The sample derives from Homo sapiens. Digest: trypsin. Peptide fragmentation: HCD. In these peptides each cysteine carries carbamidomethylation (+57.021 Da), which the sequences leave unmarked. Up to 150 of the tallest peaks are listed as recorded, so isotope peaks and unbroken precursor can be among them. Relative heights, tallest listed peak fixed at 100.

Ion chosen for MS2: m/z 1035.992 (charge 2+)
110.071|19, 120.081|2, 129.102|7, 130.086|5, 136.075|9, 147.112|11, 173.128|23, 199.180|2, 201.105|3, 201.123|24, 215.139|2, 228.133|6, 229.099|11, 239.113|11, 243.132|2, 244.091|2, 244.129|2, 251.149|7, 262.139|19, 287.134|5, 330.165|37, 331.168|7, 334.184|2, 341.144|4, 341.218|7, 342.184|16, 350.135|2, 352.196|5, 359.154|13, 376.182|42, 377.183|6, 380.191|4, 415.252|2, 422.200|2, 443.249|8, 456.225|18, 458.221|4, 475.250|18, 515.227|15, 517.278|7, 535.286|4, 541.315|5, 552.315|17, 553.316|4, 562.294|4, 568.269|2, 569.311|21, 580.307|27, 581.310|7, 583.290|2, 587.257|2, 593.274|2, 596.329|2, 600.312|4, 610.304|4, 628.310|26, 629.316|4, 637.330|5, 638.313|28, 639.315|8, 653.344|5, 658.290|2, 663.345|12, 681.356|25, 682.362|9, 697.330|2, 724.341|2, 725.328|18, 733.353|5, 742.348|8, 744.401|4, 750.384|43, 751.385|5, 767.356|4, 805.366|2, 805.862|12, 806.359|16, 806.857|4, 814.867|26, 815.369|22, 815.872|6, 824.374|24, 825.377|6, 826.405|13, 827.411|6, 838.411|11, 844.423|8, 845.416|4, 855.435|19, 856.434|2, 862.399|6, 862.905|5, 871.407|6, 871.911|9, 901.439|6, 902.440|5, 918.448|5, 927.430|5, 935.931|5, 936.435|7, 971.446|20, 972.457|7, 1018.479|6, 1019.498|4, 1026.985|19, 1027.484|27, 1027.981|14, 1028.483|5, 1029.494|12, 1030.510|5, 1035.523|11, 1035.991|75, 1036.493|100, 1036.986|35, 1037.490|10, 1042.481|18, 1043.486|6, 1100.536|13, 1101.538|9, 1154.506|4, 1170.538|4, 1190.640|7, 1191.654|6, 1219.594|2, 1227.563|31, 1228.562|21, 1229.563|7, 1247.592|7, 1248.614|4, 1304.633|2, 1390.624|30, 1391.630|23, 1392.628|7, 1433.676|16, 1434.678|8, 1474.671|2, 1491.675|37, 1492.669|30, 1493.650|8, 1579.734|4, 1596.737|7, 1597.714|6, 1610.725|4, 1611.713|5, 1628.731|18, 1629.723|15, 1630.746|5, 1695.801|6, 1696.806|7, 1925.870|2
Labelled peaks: 147.112 y1 +K, 262.139 y2 +D, 376.182 y3 +N, 475.250 y4 +V, 638.313 y5 +Y, 767.356 y6 +E, 824.374 y7 +G, 971.446 y8 +F, 1042.481 y9 +A, 1170.538 y10 +Q, 1227.563 y11 +G, 1390.624 y12 +Y, 1491.675 y13 +T, 1628.731 y14 +H, 814.867 y14²⁺, 871.407 y15²⁺ +I, 935.931 y16²⁺ +E, 201.123 b2 +SI, 330.165 b3 +E, 443.249 b4 +I, 580.307 b5 +H, 681.356 b6 +T, 844.423 b7 +Y, 901.439 b8 +G, 1029.494 b9 +Q, 1100.536 b10 +A, 1247.592 b11 +F, 1304.633 b12 +G, 1433.676 b13 +E, 1596.737 b14 +Y, 1695.801 b15 +V, 129.102 y1-H2O, 130.086 y1-NH3, 244.129 y2-H2O, 359.154 y3-NH3, 458.221 y4-NH3, 806.359 y7-H2O, 1610.725 y14-H2O, 805.862 y14-H2O²⁺, 862.399 y15-H2O²⁺, 562.294 b5-H2O, 663.345 b6-H2O, 826.405 b7-H2O, 173.128 a2, 415.252 a4, 552.315 a5, 1026.985 p-H2O²⁺, 1027.484 p-NH3²⁺, 1035.991 p²⁺, 215.139 IE-CO internal, 239.113 HT internal, 243.132 IE internal, 251.149 IH internal, 334.184 IHT-H2O internal, 350.135 GEY internal, 352.196 IHT internal, 377.183 YVN internal, 380.191 EIH internal, 110.071 immonium H, 120.081 immonium F, 136.075 immonium Y, 331.168 b3 M+1, 553.316 a5 M+1, 581.310 b5 M+1, 639.315 y5 M+1, 682.362 b6 M+1, 815.369 y14²⁺ M+1, 815.872 y14²⁺ M+2, 825.377 y7 M+1, 827.411 b7-H2O M+1, 862.905 y15-H2O²⁺ M+1, 871.911 y15²⁺ M+1, 902.440 b8 M+1, 936.435 y16²⁺ M+1, 972.457 y8 M+1, 1027.981 p-NH3²⁺ M+1, 1028.483 p-NH3²⁺ M+2, 1036.493 p²⁺ M+1, 1036.986 p²⁺ M+2, 1037.490 p²⁺ M+3, 1043.486 y9 M+1, 1101.538 b10 M+1, 1228.562 y11 M+1, 1229.563 y11 M+2, 1391.630 y12 M+1, 1392.628 y12 M+2, 1434.678 b13 M+1, 1492.669 y13 M+1, 1629.723 y14 M+1, 1696.806 b15 M+1
Potential peptides: {"SIEIHTYGQAFGEYVNDK": 0.99}
PTMs: none; Elemental formula: C93H135N23O31; Calculated mass: 2069.9694 Da; Share of listed intensity explained: 76%; Backbone bonds with an ion: 16 of 17; Organism: Homo sapiens; Measured neutral mass: 2069.969 Da; Order not fixed by the main ion series: S1-I2